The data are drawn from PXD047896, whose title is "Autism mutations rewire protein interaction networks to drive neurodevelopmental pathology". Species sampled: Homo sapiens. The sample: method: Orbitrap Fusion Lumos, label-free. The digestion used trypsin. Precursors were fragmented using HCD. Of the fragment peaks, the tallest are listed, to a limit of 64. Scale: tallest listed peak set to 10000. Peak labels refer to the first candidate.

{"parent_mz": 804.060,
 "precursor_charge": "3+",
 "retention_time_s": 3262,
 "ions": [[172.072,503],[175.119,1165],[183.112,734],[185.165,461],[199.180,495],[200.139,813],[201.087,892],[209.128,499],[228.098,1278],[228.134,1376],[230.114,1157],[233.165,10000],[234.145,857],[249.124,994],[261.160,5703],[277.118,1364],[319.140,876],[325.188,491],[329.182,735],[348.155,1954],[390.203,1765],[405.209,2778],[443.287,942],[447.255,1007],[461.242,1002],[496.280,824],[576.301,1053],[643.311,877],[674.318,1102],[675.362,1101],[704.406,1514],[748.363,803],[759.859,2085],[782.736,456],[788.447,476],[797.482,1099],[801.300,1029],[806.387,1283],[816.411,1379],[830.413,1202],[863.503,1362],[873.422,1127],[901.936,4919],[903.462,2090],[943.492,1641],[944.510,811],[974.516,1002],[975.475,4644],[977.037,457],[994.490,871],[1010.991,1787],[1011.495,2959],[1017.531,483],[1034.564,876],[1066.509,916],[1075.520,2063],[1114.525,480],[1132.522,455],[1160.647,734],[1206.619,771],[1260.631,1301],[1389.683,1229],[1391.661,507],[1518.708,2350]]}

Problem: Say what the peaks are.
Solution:
234.145 y2
405.209 y4
674.318 y7
830.413 y8
943.492 y9
1260.631 y12
1389.683 y13
1518.708 y14
759.859 y14(2+)
816.411 y15(2+)
873.422 y16(2+)
901.936 y17(2+)
975.475 y18(2+)
1010.991 y19(2+)
1075.520 y20(2+)
261.160 b2
390.203 b3
461.242 b4
1132.522 b21(2+)
1066.509 y20-H2O(2+)
994.490 b18-H2O(2+)
233.165 a2
172.072 int(GN)
200.139 int(NI-CO)
201.087 int(EA)
228.134 int(NI)
249.124 int(FE-CO)
277.118 int(FE)
319.140 int(FGN)
348.155 int(FEA)
1011.495 y19(2+) 13C

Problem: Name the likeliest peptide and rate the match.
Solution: LFEAFGNIEECTILRGPDGNSK
P(correct): 99%

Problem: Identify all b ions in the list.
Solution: b2, b3, b4 and b21.

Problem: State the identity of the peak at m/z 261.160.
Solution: m/z 261.160 is due to b2, that is, the first 2 residues (LF), charge 1+.